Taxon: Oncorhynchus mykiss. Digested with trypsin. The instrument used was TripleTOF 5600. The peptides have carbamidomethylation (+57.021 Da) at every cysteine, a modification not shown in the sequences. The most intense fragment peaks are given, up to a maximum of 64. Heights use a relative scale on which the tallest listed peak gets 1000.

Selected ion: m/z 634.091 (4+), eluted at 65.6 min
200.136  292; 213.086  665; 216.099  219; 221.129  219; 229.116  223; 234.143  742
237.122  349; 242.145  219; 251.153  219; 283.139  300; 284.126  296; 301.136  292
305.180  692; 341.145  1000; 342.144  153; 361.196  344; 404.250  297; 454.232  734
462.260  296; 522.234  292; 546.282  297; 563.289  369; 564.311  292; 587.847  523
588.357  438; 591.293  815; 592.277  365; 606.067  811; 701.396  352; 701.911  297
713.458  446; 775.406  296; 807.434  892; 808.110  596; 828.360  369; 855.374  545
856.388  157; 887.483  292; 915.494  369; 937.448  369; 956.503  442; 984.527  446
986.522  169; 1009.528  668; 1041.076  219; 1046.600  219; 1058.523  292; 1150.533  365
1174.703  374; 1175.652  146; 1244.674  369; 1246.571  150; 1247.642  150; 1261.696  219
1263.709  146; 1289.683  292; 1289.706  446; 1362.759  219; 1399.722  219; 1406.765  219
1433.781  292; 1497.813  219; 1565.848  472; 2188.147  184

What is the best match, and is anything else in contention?
  IPDQLHYTYLDTFGRPVLVASK	99%

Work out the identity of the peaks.
internal PDQ at 341.145 | y21^3 at 807.434 | y2 at 234.143 | b4 at 454.232 | y3 at 305.180 | y11^2 at 587.847 | y14 at 1565.848 | y7 at 713.458 | y12 at 1289.706 | y11 at 1174.703 | y16^2 at 915.494 | internal FGR at 361.196 | y4 at 404.250 | y13^2 at 701.911

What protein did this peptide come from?
Dolichyl-diphosphooligosaccharide--protein glycosyltransferase subunit 1 (LOC110527949, A0A060W2P7), residues 387 to 408 (not unique: other genes encoding it, 1).